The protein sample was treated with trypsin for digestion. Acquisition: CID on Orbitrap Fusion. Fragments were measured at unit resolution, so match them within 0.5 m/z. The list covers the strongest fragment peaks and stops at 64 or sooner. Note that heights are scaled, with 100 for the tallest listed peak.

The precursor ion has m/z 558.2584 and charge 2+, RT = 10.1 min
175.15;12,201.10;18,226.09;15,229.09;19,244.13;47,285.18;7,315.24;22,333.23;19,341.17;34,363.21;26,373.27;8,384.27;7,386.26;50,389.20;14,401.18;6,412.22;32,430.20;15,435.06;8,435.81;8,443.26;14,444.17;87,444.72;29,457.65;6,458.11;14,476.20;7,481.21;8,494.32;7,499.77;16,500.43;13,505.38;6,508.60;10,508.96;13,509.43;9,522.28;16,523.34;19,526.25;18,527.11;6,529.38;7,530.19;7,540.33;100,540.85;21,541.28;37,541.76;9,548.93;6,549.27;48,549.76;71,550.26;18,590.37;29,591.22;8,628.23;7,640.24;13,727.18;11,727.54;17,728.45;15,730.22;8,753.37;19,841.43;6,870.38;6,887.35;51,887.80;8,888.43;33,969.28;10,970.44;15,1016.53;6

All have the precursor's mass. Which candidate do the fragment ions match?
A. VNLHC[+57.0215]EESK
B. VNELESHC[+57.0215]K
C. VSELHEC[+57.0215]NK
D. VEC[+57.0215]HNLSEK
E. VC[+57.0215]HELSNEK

VEC[+57.0215]HNLSEK (D).

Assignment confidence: 0.99
Explained peaks:
m/z 363.21: y3
m/z 590.37: y5
m/z 727.54: y6
m/z 887.35: y7
m/z 444.17: y7 2+
m/z 1016.53: y8
m/z 508.96: y8 2+
m/z 229.09: b2
m/z 389.20: b3
m/z 526.25: b4
m/z 640.24: b5
m/z 753.37: b6
m/z 870.38: y7-NH3
m/z 201.10: a2
m/z 549.27: parent-H2O 2+
m/z 527.11: b4 isotope
m/z 591.22: y5 isotope